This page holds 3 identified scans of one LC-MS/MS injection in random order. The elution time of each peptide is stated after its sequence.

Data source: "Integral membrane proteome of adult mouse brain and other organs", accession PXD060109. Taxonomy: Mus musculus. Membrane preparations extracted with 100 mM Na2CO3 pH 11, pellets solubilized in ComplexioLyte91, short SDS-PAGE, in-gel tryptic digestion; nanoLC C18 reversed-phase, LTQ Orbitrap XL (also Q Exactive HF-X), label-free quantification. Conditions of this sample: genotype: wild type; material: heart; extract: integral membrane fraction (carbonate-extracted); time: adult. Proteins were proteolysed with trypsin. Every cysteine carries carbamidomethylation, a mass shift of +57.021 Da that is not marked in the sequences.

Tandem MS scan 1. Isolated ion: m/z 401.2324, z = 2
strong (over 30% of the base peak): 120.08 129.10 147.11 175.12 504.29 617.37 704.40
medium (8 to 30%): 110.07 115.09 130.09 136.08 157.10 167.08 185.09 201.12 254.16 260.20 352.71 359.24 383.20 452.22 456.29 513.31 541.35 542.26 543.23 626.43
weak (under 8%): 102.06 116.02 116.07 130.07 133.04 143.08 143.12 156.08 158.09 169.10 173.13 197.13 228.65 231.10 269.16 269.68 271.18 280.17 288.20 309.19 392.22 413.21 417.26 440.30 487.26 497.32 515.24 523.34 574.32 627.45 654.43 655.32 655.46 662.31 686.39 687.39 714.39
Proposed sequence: PSISNKR
P(correct): 0.99
Matched peaks: 175.12 y(1) +R | 417.26 y(3) +NK | 504.29 y(4) +S | 617.37 y(5) +I | 309.19 y(5)++ | 704.40 y(6) +S | 352.71 y(6)++ | 185.09 b(2) +PS | 158.09 y(1)-NH3 | 487.26 y(4)-NH3 | 686.39 y(6)-H2O | 167.08 b(2)-H2O | 280.17 b(3)-H2O | 157.10 a(2) | 392.22 precursor-H2O++ | 173.13 internal SI-CO | 201.12 internal SI
RT (min): 55.5

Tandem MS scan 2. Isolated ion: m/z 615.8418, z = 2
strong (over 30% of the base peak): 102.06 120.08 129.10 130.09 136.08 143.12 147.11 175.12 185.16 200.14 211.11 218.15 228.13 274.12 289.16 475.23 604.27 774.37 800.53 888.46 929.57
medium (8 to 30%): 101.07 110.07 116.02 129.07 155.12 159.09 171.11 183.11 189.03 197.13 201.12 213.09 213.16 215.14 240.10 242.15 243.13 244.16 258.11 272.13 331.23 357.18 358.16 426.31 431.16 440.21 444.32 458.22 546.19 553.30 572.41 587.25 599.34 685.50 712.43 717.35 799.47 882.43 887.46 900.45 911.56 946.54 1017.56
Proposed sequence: [Formyl]-CIEDLKLLAK
P(correct): 0.90
Matched peaks: 147.11 y(1) +K | 218.15 y(2) +A | 331.23 y(3) +L | 444.32 y(4) +L | 572.41 y(5) +K | 685.50 y(6) +L | 800.53 y(7) +D | 929.57 y(8) +E | 189.03 b(1) +[Formyl]-C | 431.16 b(3) +IE | 546.19 b(4) +D | 900.45 b(7) +LKL | 129.10 y(1)-H2O | 130.09 y(1)-NH3 | 200.14 y(2)-H2O | 201.12 y(2)-NH3 | 426.31 y(4)-H2O | 911.56 y(8)-H2O | 274.12 a(2) | 358.16 internal IED | 102.06 immonium E
RT (min): 110.8

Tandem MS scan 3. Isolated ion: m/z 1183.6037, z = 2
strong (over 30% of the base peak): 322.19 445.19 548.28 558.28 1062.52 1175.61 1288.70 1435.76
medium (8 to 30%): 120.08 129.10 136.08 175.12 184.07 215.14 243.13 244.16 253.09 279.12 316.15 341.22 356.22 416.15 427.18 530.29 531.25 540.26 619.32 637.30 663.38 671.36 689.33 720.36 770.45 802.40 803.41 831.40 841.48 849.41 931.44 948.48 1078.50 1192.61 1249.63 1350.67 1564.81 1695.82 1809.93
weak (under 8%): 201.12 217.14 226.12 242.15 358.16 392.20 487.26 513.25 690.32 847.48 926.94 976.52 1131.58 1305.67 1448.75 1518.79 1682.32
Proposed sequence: SDIEILMEFLLNVT[Formyl]TAPEFR
P(correct): 0.85
Matched peaks: 175.12 y(1) +R | 322.19 y(2) +F | 548.28 y(4) +PE | 619.32 y(5) +A | 720.36 y(6) +T | 849.41 y(7) +T[Formyl] | 948.48 y(8) +V | 1062.52 y(9) +N | 1175.61 y(10) +L | 1288.70 y(11) +L | 1435.76 y(12) +F | 1564.81 y(13) +E | 1695.82 y(14) +M | 316.15 b(3) +SDI | 445.19 b(4) +E | 558.28 b(5) +I | 671.36 b(6) +L | 802.40 b(7) +M | 931.44 b(8) +E | 1078.50 b(9) +F | 531.25 y(4)-NH3 | 831.40 y(7)-H2O | 1131.58 y(19)-NH3++ | 427.18 b(4)-H2O | 540.26 b(5)-H2O | 530.29 a(5) | 215.14 internal IE-CO | 243.13 internal IE | 341.22 internal LLN | 356.22 internal IEI | 358.16 internal DIE | 487.26 internal EILM | 120.08 immonium F
RT (min): 153.2